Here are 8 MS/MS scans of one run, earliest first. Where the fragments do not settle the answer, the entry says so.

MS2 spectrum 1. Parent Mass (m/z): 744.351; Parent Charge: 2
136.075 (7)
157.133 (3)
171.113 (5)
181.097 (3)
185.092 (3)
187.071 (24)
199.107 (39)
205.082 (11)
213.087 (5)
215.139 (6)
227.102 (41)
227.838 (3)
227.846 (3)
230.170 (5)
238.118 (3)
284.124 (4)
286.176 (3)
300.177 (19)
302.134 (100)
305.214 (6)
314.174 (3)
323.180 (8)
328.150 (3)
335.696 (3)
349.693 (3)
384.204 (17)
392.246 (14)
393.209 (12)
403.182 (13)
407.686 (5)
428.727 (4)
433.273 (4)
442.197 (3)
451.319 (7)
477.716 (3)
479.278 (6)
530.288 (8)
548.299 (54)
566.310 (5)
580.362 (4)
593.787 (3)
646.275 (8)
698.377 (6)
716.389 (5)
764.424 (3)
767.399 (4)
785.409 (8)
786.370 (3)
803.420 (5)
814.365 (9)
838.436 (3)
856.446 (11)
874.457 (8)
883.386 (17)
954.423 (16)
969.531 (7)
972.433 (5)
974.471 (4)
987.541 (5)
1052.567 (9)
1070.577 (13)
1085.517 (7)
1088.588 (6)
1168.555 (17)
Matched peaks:
int(TP-CO) 171.113
int(TP-H2O) 181.097
y2-H2O+ 187.071
int(TP) 199.107
y2+ 205.082
int(LT) 215.139
int(PE) 227.102
y3-H2O+ 284.124
int(ALT) 286.176
y3+ 302.134
whole tag 305.214
int(TPE) 328.150
b1+ 392.246
y4+ 403.182
b2+ 479.278
b3-H3PO4+ 548.299
b3+ 646.275
b5-H3PO4+ 716.389
a5+ 786.370
b6-H3PO4+ 803.420
b5+ 814.365
b7-H3PO4+ 874.457
b6-H2O+ 883.386
b7-H2O+ 954.423
b7+ 972.433
b8-H3PO4+ 987.541
b8+ 1085.517
b9-H3PO4+ 1088.588
b9-H2O+ 1168.555
Putative IDs:
- (tmtpro)-SSS(ph)PASALTPEG	moderate, 75%

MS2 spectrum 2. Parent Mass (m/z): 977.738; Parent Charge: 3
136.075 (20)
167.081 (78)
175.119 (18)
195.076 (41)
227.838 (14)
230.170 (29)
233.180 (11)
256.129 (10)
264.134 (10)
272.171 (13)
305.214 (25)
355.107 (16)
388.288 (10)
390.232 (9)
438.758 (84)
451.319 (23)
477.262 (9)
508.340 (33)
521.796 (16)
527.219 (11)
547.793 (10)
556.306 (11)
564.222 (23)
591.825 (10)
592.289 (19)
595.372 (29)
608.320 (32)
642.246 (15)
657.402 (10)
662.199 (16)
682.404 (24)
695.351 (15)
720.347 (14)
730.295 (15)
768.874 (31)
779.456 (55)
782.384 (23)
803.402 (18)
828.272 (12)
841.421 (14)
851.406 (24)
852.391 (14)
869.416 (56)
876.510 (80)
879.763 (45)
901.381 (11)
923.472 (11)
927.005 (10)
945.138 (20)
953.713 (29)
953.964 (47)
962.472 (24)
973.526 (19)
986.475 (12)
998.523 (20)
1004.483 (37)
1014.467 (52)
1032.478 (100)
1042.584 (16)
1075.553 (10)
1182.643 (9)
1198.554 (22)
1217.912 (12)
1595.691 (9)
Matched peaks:
Imm-Y 136.075
whole tag 305.214
y5++ 390.232
y6++ 438.758
y1+ 451.319
y2+ 508.340
y8-H3PO4++ 521.796
y3+ 595.372
b3+ 608.320
y4+ 682.404
b4+ 695.351
y5+ 779.456
b5+ 782.384
a6+ 841.421
b6-H2O+ 851.406
b6+ 869.416
y6+ 876.510
y14-H3PO4++ 901.381
a7+ 1004.483
b7-H2O+ 1014.467
b7+ 1032.478
y8-H3PO4+ 1042.584
b9-H3PO4+ 1198.554
Putative IDs:
- (tmtpro)-STDSSSYPS(ph)PC(cam)AS(ph)PS(ph)PPSSGK(tmtpro)	very strong, 98%
Elemental formula: C101[13C]14H184N25[15N]4O51P3S
Matched intensity: 51%
Protein: 3'-5' RNA helicase YTHDC2 (YTHDC2, Q9H6S0)
Residues the ladder does not order: S1-D3, P8-S15

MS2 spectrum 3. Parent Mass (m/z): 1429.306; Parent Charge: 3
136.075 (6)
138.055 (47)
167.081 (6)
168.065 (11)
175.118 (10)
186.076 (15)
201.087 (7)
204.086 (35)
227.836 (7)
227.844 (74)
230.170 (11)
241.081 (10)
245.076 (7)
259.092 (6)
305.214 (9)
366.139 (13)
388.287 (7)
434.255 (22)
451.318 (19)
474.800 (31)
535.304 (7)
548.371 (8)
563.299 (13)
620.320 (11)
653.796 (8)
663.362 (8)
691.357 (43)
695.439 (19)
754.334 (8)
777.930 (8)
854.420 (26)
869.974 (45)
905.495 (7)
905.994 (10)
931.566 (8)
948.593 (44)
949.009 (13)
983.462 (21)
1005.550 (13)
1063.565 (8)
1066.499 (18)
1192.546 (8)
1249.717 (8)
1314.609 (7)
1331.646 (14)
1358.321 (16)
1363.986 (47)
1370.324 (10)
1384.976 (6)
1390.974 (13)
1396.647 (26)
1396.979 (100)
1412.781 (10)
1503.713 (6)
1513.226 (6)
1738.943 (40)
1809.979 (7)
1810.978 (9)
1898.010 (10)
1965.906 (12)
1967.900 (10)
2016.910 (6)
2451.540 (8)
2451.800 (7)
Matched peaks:
Imm-Y 136.075
int(AE) 201.087
int(EE-H2O) 241.081
int(ED) 245.076
int(EE) 259.092
whole tag 305.214
b1+ 434.255
y1+ 451.318
y5++ 474.800
a2+ 535.304
b2+ 563.299
b3+ 620.320
a4+ 663.362
b4+ 691.357
y3+ 695.439
y11++ 777.930
b5+ 854.420
y13++ 869.974
y14++ 905.495
y14++ M+1 905.994
y5-NH3+ 931.566
y5+ 948.593
y15++ 949.009
b6+ 983.462
y16++ 1005.550
b7-H3PO4+ 1066.499
y8+ 1249.717
y9+ 1412.781
y13+ 1738.943
y14+ 1809.979
y14+ M+1 1810.978
Putative IDs:
- (tmtpro)-EEGAYET(ph)GS(ph)GGAEEEAEDLSAPSAAYTAEPRPFK(tmtpro) selected as M+1	strong, 95%
Elemental formula: C166[13C]14H274N40[15N]4O72P2
Matched intensity: 47%
Protein: Hypermethylated in cancer 2 protein (HIC2, Q96JB3)
Residues the ladder does not order: T7-D18, P22-S23, T27-E29, P30-R31, P32-F33

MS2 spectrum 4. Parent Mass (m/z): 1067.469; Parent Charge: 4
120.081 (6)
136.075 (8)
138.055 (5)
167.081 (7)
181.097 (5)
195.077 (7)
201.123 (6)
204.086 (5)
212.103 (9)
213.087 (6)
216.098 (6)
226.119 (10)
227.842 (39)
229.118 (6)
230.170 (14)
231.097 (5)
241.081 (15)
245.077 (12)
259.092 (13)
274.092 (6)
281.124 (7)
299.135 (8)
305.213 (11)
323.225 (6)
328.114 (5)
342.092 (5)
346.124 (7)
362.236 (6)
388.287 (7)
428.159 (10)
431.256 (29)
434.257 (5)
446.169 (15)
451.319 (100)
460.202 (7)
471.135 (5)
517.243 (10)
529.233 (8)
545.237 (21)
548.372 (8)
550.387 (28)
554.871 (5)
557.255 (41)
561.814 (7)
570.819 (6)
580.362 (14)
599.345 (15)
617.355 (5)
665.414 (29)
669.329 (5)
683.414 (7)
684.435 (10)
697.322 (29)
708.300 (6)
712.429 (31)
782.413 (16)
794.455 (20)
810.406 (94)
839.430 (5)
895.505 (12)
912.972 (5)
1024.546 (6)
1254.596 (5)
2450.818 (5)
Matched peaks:
Imm-F 120.081
Imm-Y 136.075
int(EV-CO) 201.123
int(PN) 212.103
int(ET-H2O) 213.087
int(SQ) 216.098
int(EV) 229.118
int(ET) 231.097
int(EE-H2O) 241.081
int(DE) 245.077
int(EE) 259.092
int(PNS-H2O) 281.124
int(PNS) 299.135
whole tag 305.213
int(DET-H2O) 328.114
int(DET) 346.124
b1+ 362.236
b2-H3PO4+ 431.256
int(PNSM(ox)) 446.169
y1+ 451.319
b2+ 529.233
int(PNSM(ox)V) 545.237
y2+ 550.387
b4-H3PO4+ 599.345
y3+ 665.414
a4+ 669.329
b4+ 697.322
int(PNSM(ox)VY) 708.300
b5-H3PO4+ 712.429
a5+ 782.413
y4+ 794.455
b5+ 810.406
y5+ 895.505
y6+ 1024.546
y8+ 1254.596
Putative IDs:
- (tmtpro)-GS(ph)PALPNSM(ox)VYFGSSQDEEEVEEEDDETEDVK(tmtpro) selected as M+1	moderate, 75%
- (tmtpro)-GS(ph)PALPN(deam)SM(ox)VYFGSSQDEEEVEEEDDETEDVK(tmtpro)	very weak, 15%
Protein: Protein Jumonji (JARID2, Q92833)

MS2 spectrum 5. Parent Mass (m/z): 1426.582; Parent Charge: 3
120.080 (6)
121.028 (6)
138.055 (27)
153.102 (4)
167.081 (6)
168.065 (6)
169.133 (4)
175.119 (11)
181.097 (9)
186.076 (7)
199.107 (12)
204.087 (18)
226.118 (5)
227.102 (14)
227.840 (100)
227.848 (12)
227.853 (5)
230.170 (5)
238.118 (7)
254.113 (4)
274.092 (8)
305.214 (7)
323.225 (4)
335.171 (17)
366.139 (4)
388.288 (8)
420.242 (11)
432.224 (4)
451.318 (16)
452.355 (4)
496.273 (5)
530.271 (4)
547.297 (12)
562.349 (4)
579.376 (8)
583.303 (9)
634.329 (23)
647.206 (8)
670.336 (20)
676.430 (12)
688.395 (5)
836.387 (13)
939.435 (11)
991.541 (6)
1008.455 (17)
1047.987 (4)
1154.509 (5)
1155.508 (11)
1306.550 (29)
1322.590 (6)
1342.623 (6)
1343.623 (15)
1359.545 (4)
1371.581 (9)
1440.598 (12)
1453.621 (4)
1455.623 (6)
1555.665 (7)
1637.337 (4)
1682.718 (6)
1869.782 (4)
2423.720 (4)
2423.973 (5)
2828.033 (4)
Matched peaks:
Imm-F 120.080
y1+ 175.119
whole tag 305.214
b1+ 420.242
y4-NH3+ 530.271
y4+ 547.297
b2+ 583.303
y5+ 634.329
b3+ 670.336
y7+ 836.387
b6+ 939.435
b7-H3PO4+ 1008.455
y20++ 1154.509
y11+ 1306.550
b11-H3PO4+ 1440.598
y12+ 1453.621
y14+ 1682.718
Putative IDs:
- (tmtpro)-DYSPGDS(ph)PPGT(ph)PPAS(ph)PPSSAWQTFPEEDSDSPQFR	strong, 85%
Elemental formula: C172[13C]7H257N42[15N]2O72P3
Matched intensity: 31%
Protein: TBC1 domain family member 4 (TBC1D4, O60343)
Residues the ladder does not order: P4-D6, S7-S15, P16-W21, Q22-T23, P25-D28, S29-D30, P32-F34

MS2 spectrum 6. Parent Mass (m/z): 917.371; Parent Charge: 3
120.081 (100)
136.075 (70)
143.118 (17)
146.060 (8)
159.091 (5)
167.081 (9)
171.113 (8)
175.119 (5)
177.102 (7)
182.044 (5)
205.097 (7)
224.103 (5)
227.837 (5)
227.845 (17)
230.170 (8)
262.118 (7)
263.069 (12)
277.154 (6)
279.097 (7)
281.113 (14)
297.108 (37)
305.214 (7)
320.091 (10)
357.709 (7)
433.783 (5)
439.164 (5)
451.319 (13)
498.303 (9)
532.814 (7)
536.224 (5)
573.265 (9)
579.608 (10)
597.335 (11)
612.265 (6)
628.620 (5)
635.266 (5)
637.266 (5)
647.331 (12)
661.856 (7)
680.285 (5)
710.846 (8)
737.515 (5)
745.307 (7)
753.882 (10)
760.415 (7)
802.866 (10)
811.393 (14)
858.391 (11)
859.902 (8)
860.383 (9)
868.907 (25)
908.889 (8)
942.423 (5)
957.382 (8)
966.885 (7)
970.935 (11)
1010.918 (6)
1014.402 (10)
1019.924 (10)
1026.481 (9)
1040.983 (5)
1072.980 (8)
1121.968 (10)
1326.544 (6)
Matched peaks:
y1+ 175.119
whole tag 305.214
y5+ 536.224
b3-H2O+ 612.265
b4-H3PO4+ 647.331
b4+ 745.307
b5-H3PO4+ 760.415
b5+ 858.391
b7-H3PO4+ 1026.481
Putative IDs:
- (tmtpro)-ASS(ph)DIVS(ph)LAGPS(ph)AGPGSSEGGC(cam)SR	very weak, 10%
- (tmtpro)-AS(ph)SDIVS(ph)LAGPS(ph)AGPGSSEGGC(cam)SR	very weak, 10%
- (tmtpro)-ASS(ph)DIVS(ph)LAGPSAGPGS(ph)SEGGC(cam)SR	very weak, 10%
- (tmtpro)-ASS(ph)DIVS(ph)LAGPSAGPGSS(ph)EGGC(cam)SR	very weak, 5%

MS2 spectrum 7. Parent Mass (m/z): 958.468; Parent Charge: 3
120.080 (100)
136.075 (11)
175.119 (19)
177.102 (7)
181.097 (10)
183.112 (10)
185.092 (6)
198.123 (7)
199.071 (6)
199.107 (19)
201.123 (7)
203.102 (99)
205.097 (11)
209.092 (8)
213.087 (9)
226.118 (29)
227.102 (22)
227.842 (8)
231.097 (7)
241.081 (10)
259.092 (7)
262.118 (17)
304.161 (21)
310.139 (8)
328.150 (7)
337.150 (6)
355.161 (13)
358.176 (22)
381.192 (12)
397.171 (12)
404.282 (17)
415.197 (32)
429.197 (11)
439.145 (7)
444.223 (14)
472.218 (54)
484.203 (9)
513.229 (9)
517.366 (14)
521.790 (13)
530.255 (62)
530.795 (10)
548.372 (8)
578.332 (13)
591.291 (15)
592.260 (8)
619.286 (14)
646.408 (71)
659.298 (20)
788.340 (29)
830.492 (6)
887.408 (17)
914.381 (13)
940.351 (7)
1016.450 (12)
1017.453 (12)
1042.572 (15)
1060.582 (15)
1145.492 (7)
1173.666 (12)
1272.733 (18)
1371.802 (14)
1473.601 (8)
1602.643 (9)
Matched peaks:
Imm-Y 136.075
y2-H2O+ 185.092
y2+ 203.102
int(PTE-H2O) 310.139
int(PTE) 328.150
b1+ 404.282
y4+ 429.197
b2+ 517.366
y5+ 592.260
b3+ 646.408
b5+ 830.492
b7-H2O+ 1042.572
b7+ 1060.582
b8+ 1173.666
b9+ 1272.733
b10+ 1371.802
Putative IDs:
- (tmtpro)-VLEPSETLVVSSET(ph)PTEVYPEPS	weak, 60%
- (tmtpro)-VLEPSETLVVSS(ph)ETPTEVYPEPS	very weak, 15%
- (tmtpro)-VLEPSETLVVSSETPT(ph)EVYPEPS	very weak, 10%
- (tmtpro)-VLEPSETLVVS(ph)SETPTEVYPEPS	very weak, 10%
Protein: Protein SON (SON, P18583)

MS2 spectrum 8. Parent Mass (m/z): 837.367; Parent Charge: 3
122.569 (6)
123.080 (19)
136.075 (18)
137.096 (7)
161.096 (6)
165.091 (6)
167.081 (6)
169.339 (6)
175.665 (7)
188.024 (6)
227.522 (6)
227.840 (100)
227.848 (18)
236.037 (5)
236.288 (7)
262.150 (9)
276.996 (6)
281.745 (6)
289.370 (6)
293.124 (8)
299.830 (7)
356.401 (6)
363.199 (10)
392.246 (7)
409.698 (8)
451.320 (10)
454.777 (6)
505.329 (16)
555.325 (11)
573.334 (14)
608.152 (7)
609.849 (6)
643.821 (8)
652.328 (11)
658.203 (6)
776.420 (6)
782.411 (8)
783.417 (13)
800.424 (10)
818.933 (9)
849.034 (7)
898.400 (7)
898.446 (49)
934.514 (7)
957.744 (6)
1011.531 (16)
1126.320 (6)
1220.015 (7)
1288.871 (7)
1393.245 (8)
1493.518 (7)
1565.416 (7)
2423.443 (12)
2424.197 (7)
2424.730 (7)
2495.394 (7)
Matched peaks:
Imm-Y 136.075
y2+ 262.150
y3+ 363.199
b1+ 392.246
b2+ 505.329
y5-H2O+ 555.325
y5+ 573.334
b4+ 783.417
y8-H3PO4+ 800.424
y8+ 898.400
b5+ 898.446
b6+ 1011.531
Putative IDs:
- (tmtpro)-SIYDDIS(ph)S(ph)PGLGST(ph)PLTSR	moderate, 70%
- (tmtpro)-SIYDDIS(ph)S(ph)PGLGS(ph)TPLTSR	very weak, 25%
Protein: Nucleoporin NUP35 (NUP35, Q8NFH5)

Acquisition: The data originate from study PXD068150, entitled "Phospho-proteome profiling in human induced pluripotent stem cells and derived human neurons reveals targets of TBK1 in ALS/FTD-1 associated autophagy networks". Biological source: Homo sapiens. Sample details: method: TMTpro 18-plex, Orbitrap HCD MS2. Protease for the digest: trypsin. The peptide ions were fragmented by HCD.